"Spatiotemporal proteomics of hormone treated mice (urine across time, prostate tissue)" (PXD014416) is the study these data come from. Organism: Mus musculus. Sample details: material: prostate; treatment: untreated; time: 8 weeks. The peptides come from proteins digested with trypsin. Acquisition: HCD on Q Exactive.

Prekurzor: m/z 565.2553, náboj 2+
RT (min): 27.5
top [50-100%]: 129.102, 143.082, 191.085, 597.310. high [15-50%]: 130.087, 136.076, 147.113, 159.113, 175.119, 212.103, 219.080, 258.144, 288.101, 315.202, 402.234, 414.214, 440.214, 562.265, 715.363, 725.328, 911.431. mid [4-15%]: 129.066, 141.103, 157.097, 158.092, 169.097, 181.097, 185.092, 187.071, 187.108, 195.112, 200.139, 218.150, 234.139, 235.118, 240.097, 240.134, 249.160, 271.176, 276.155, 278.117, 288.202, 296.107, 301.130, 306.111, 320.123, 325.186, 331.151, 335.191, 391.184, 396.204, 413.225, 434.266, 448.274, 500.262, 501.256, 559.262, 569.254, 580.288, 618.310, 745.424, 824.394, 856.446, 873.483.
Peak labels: y1 +K = 147.113, y2 +A = 218.150, y3 +P = 315.202, y4 +S = 402.234, y5 +C(+57.02) = 562.265, y6 +Y = 725.328, y7 +V = 824.394, y8 +S = 911.431, b2 +SM = 219.080, b3 +S = 306.111, y1-H2O = 129.102, y1-NH3 = 130.087, y2-H2O = 200.139, b3-H2O = 288.101, a2 = 191.085, a3 = 278.117, immonium Y = 136.076
Peptide: SMSVYC(+57.02)SPAK
Assignment confidence: firm
Runners-up: -
Modifications: carbamidomethylation on C6; Theoretical neutral mass: 1128.4944 Da; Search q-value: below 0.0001; Precursor neutral mass: 1128.496 Da; Order not fixed by the main ion series: S1-M2